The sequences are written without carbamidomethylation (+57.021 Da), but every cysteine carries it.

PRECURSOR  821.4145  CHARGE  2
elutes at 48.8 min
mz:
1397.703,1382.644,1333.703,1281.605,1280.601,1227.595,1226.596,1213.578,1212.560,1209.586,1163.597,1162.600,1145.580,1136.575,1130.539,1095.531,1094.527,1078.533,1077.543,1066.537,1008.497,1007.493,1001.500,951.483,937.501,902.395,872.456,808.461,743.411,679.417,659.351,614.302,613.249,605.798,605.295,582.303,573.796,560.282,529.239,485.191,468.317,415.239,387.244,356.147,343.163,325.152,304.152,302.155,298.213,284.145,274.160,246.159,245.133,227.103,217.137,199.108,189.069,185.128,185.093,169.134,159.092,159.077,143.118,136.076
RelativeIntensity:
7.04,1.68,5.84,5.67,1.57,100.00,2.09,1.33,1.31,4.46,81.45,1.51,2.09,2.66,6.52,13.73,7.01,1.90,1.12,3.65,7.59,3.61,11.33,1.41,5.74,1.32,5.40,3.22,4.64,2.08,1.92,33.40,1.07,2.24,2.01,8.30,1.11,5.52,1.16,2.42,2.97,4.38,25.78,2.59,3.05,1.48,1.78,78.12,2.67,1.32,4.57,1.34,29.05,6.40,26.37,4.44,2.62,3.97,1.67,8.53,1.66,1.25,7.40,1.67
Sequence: IMGIPEEEQM[+15.9949]GLLR[+10.0083], 0.99
Monoisotopic mass: 1640.8141 Da
Mass error: +0.2 ppm
Intensity explained: 83%
Backbone bonds with an ion: 10 of 13
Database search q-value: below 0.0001
Protein: Myosin-9 (MYH9, P35579)
Location: 328-341
Organism: Homo sapiens
Measured neutral mass: 1640.814 Da
Assigned peaks: y1 (185.128), int MG (189.069), int PE-28 (199.108), a2 (217.137), int PE (227.103), b2 (245.133), a3 (274.160), b3-18 (284.145), y2 (298.213), b3 (302.155), int PEE (356.147), a4 (387.244), b4 (415.239), y4 (468.317), int PEEE (485.191), y10-64^2 (582.303), y10-18^2 (605.295), y10-18^2 13C (605.798), int PEEEQ (613.249), y10^2 (614.302), y6-64 (679.417), y6 (743.411), y7-64 (808.461), y7 (872.456), y8-64 (937.501), y8 (1001.500), y9-64 (1066.537), y9 (1130.539), y10-64 (1163.597), y10-18 (1209.586), y10 (1227.595), y12-64 (1333.703), y12 (1397.703)

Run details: The sample analysed here came from Homo sapiens. The sample: strain: PC-3; material: cells; extract: streptavidin pull-down of APEX-biotinylated proteins; silac mix: light empty-vector APEX control and heavy APEX-G3BP1. enzyme=trypsin. Mass spectrometer: Orbitrap Fusion Lumos. Fragmentation method: HCD.